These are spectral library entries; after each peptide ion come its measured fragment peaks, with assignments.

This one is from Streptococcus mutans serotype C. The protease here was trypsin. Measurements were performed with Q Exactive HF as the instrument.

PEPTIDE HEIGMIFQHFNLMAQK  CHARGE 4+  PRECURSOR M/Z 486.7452
136.075	60	?
143.118	79	?
147.112	320	y1
159.092	52	?
165.102	211	?
175.119	55	?
200.103	73	internal AQ
201.123	47	?
217.136	59	?
221.104	88	?
229.118	62	?
233.165	80	?
239.113	244	a2
239.148	65	?
240.134	89	?
248.113	56	?
249.096	314	b2-H2O
251.149	56	?
257.162	89	y2-H2O
258.145	282	y2-NH3
267.108	528	b2
275.170	145	y2
275.206	49	?
276.134	53	internal FQ
303.643	106	?
303.686	342	?
305.126	72	?
346.205	315	y3
362.182	220	b3-H2O
380.193	182	b3
399.175	64	internal HFN
413.191	161	internal FQH
418.207	55	?
419.203	68	b4-H2O
422.722	60	?
437.213	825	b4
451.231	65	?
455.173	53	?
468.257	155	?
477.249	314	y4
492.255	320	?
494.754	185	y8++
501.303	218	?
512.259	56	internal HFNL
540.258	273	a5
549.782	71	?
550.773	53	?
568.252	999	b5
590.327	91	y5
616.323	73	?
632.315	147	y10++
674.297	66	?
681.338	103	b6
704.372	207	y6
731.357	290	?
787.391	189	?
851.439	328	y7
918.423	57	?
956.468	76	b8
988.499	376	y8
989.490	183	?
Posterior probability: 0.99